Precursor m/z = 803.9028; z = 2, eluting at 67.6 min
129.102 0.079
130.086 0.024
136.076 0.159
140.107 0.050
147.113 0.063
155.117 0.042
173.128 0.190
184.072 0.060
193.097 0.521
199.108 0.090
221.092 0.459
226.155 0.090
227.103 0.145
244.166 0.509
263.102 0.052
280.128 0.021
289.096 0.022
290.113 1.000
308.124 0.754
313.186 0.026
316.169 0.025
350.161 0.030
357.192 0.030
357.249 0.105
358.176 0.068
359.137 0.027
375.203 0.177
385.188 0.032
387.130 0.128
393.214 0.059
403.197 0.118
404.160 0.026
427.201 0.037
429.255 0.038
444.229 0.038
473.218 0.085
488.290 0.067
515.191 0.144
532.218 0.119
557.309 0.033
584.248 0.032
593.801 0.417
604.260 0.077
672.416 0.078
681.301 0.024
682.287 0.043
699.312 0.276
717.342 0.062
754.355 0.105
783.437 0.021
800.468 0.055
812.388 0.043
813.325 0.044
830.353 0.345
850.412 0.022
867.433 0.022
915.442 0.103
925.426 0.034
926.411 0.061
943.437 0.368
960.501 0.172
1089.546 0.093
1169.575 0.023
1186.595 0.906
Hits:
1. GYSIPEC[Carbamidomethyl]QK[Propionyl]MLPK, 0.90
Mods: carbamidomethylation on C7 and propionylation on K9
Monoisotopic mass: 1605.7895 Da
Error: +1.0 ppm
Explained intensity: 79%
Cleavages seen: 11 of 12
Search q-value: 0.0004
Protein match: Citrate synthase, mitochondrial (Cs, Q9CZU6)
Order not shown by the fragments: G1-Y2
Peak identities:
129.102 0.079 "y1-18"
130.086 0.024 "y1-17"
136.076 0.159 "imm Y"
140.107 0.050 "none"
147.113 0.063 "y1"
155.117 0.042 "none"
173.128 0.190 "none"
184.072 0.060 "none"
193.097 0.521 "a2"
199.108 0.090 "internal-PE-28"
221.092 0.459 "b2"
226.155 0.090 "y2-18"
227.103 0.145 "internal-PE"
244.166 0.509 "y2"
263.102 0.052 "none"
280.128 0.021 "a3"
289.096 0.022 "internal-C[Carbamidomethyl]Q"
290.113 1.000 "b3-18"
308.124 0.754 "b3"
313.186 0.026 "internal-QK[Propionyl]"
316.169 0.025 "internal-K[Propionyl]M"
350.161 0.030 "none"
357.192 0.030 "none"
357.249 0.105 "y3"
358.176 0.068 "none"
359.137 0.027 "none"
375.203 0.177 "none"
385.188 0.032 "none"
387.130 0.128 "internal-PEC[Carbamidomethyl]"
393.214 0.059 "none"
403.197 0.118 "b4-18"
404.160 0.026 "none"
427.201 0.037 "none"
429.255 0.038 "internal-K[Propionyl]ML"
444.229 0.038 "internal-QK[Propionyl]M"
473.218 0.085 "internal-C[Carbamidomethyl]QK[Propionyl]"
488.290 0.067 "y4"
515.191 0.144 "internal-PEC[Carbamidomethyl]Q"
532.218 0.119 "none"
557.309 0.033 "internal-QK[Propionyl]ML"
584.248 0.032 "none"
593.801 0.417 "y9^2"
604.260 0.077 "internal-C[Carbamidomethyl]QK[Propionyl]M"
672.416 0.078 "y5"
681.301 0.024 "none"
682.287 0.043 "none"
699.312 0.276 "internal-PEC[Carbamidomethyl]QK[Propionyl]"
717.342 0.062 "none"
754.355 0.105 "none"
783.437 0.021 "y6-17"
800.468 0.055 "y6"
812.388 0.043 "none"
813.325 0.044 "none"
830.353 0.345 "internal-PEC[Carbamidomethyl]QK[Propionyl]M"
850.412 0.022 "none"
867.433 0.022 "none"
915.442 0.103 "none"
925.426 0.034 "none"
926.411 0.061 "none"
943.437 0.368 "none"
960.501 0.172 "y7"
1089.546 0.093 "y8"
1169.575 0.023 "y9-17"
1186.595 0.906 "y9"

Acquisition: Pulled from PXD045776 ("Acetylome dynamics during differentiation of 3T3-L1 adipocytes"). Sample: Mus musculus. Protein cleavage by trypsin. Instrument | Q Exactive HF.